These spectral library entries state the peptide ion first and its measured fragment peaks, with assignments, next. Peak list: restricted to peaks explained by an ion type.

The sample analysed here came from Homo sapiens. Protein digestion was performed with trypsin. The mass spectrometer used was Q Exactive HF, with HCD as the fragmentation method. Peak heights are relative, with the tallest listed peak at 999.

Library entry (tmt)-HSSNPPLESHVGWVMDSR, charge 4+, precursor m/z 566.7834
[110.072:951] imm. H
[112.087:69] imm. R-NH3
[158.093:149] y1-NH3
[159.092:197] imm. W
[175.119:319] y1
[184.118:156] b1++
[218.629:64] b2-H2O++
[227.634:94] b2++
[230.170:787] tag ion
[245.124:127] y2-NH3
[262.145:74] b3-H2O++
[262.151:999] y2
[319.167:109] b4-H2O++
[328.172:84] b4++
[339.234:106] a1
[340.187:81] int(PLE)
[343.176:87] int(VGW)
[354.141:64] int(ESH)
[367.229:426] b1
[437.240:76] int(PPLE)
[454.261:143] b2
[508.219:79] y4
[523.284:81] b3-H2O
[541.294:122] b3
[564.278:111] int(PLESH)
[607.287:150] y5
[627.346:137] a4
[655.336:496] b4
[661.331:74] int(PPLESH)
[793.367:88] y6
[850.388:605] y7
[949.456:245] y8
[1086.515:65] y9
[1173.549:95] y10
Estimated confidence: very high, 99%

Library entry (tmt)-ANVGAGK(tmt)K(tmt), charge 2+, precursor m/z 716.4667
[230.170:999] tag ion
[273.212:163] a1
[301.207:220] b1
[376.276:185] y1
[387.255:62] a2
[415.250:290] b2
[459.810:59] y5++
[486.324:254] a3
[509.344:40] y6++
[514.318:105] b3
[566.366:72] y7++
[571.339:90] b4
[642.378:64] b5
[699.397:53] b6
[707.459:62] prec-H2O++
[707.952:92] prec-NH3++
[733.534:41] y2
[790.556:158] y3
[861.590:52] y4
[918.612:266] y5
[1017.682:83] y6
[1056.657:39] b7
[1131.726:149] y7
Estimated confidence: very high, 99%